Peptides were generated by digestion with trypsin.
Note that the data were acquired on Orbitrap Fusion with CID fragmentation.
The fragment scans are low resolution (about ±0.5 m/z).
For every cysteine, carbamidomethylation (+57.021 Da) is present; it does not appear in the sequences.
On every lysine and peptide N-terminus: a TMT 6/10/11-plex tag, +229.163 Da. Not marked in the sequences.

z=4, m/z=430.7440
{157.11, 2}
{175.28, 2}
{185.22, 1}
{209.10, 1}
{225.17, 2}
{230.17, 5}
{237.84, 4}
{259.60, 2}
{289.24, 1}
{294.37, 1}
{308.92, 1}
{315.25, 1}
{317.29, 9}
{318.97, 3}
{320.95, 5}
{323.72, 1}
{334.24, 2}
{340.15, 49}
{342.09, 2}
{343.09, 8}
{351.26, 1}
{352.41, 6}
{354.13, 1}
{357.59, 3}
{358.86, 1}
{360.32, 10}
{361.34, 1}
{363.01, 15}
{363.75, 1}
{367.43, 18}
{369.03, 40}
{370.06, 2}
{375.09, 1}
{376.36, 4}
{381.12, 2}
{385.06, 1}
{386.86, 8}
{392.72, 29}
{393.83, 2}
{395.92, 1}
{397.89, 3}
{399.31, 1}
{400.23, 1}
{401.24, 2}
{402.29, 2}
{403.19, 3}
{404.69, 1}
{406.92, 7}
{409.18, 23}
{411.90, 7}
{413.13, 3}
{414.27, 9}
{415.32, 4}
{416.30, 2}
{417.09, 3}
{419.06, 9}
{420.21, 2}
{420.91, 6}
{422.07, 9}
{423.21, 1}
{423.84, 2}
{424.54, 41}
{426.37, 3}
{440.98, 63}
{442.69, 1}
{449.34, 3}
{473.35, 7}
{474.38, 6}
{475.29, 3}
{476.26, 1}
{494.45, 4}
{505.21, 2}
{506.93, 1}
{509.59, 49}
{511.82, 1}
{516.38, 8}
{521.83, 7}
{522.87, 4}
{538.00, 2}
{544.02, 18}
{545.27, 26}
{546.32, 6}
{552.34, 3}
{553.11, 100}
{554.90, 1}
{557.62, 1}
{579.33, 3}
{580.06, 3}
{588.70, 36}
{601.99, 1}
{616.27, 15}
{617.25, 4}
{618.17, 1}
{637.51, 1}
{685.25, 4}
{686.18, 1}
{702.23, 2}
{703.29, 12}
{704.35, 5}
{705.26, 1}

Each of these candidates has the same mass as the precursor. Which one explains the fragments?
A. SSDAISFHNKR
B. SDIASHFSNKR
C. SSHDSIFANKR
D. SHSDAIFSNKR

SDIASHFSNKR, candidate B.

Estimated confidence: very strong
Fragment annotation: 317.29 [b1]; 340.15 [y6^3]; 343.09 [b5-H2O^2]; 367.43 [y4^2]; 369.03 [y7^3]; 392.72 [y8^3]; 414.27 [b2-H2O]; 440.98 [y5^2]; 509.59 [y6^2]; 545.27 [b3]; 546.32 [b3 13C]; 553.11 [y7^2]; 588.70 [y8^2]; 616.27 [b4]; 617.25 [b4 13C]; 703.29 [b5]; 704.35 [b5 13C]